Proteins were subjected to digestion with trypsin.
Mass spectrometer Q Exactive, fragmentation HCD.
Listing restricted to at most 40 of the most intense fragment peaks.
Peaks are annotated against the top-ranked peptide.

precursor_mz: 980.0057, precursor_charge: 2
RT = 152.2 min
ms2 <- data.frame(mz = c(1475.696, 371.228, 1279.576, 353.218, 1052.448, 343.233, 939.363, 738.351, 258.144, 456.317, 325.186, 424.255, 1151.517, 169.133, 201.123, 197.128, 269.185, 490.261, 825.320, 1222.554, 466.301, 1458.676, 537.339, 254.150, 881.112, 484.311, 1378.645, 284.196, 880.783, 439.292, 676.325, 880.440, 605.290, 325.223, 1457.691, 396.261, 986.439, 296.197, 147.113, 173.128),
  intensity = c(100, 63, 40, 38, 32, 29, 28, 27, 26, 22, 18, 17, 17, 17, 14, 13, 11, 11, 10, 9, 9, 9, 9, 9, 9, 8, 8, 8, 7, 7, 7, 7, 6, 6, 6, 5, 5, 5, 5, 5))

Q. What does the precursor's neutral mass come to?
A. M = (m/z − 1.00728) × 2 = 1957.997 Da.

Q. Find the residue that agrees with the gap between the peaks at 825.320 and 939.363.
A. Delta = 114.043; match: asparagine (N) (residue mass 114.043).

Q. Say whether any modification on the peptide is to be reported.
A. Yes. The peptide carries the following: methylthio (MMTS) blocking on C13.

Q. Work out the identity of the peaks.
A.
y_1	147.113
y_5	490.261
y_6	605.290
y_7	676.325
y_8	825.320
y_9	939.363
y_10	1052.448
y_11	1151.517
y_12	1222.554
y_13	1279.576
y_14	1378.645
y_15	1475.696
y_15 2+	738.351
b_2	201.123
b_4	371.228
b_5	484.311
y_3-NH3	258.144
y_15-H2O	1457.691
y_15-NH3	1458.676
b_3-H2O	296.197
b_4-H2O	353.218
b_5-H2O	466.301
a_2	173.128
a_4	343.233
a_5	456.317
internal PV-CO	169.133
internal PV	197.128
internal PVG	254.150
internal LGL	284.196
internal PVGA	325.186
internal PVGAV	424.255
internal PVGAVI	537.339

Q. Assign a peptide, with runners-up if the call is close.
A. ISLGLPVGAVINC(+45.99)ADNTGAK [99%]

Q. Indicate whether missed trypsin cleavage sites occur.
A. It has none.

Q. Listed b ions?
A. b2, b4 and b5.

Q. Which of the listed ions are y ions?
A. y1, y5, y6, y7, y8, y9, y10, y11, y12, y13, y14 and y15.